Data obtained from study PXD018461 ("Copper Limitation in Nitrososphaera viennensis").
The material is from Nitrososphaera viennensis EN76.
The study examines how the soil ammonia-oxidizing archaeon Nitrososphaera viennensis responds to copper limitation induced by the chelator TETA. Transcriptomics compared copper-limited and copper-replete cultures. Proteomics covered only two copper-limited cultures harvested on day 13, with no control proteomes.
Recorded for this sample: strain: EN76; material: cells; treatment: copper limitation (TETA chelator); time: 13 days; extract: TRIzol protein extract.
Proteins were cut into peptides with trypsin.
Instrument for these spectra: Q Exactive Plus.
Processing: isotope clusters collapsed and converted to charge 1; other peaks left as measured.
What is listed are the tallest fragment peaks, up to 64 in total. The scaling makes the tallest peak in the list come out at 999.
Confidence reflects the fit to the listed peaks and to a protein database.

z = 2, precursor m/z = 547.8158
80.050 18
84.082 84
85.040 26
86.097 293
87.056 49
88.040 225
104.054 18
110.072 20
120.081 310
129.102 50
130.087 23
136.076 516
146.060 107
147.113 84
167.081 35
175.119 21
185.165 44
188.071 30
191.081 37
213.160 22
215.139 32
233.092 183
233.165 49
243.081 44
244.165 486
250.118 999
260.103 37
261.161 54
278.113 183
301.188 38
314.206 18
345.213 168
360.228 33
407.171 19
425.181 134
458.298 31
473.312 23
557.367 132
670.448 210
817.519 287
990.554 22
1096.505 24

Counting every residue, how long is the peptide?
It has 9 residues.

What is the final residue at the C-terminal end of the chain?
Lysine, K.

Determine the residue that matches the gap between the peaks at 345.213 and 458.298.
That is a gap of 113.085, so it matches leucine or isoleucine (L/I) (residue mass 113.084).

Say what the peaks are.
84.08 immonium K-NH3, 86.10 immonium L/I, 87.06 a1, 120.08 immonium F, 129.10 y1-H2O, 130.09 y1-NH3, 136.08 immonium Y, 147.11 y1, 185.17 internal IV-CO, 213.16 internal IV, 215.14 internal LT, 233.17 internal FI-CO, 244.17 y2, 250.12 a2, 260.10 b2-H2O, 261.16 internal FI, 278.11 b2, 314.21 internal VLT, 345.21 y3, 360.23 internal FIV, 407.17 b3-H2O, 425.18 b3, 458.30 y4, 473.31 internal FIVL, 557.37 y5, 670.45 y6, 817.52 y7

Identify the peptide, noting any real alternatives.
NYFIVLTPK, secure, 99%

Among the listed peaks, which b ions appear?
b2 and b3.

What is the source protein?
Uncharacterized protein (NVIE_007960, A0A060HN70), residues 87 to 95.

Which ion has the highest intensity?
m/z 250.118: a2, the first 2 residues (NY), charge 1+, minus CO.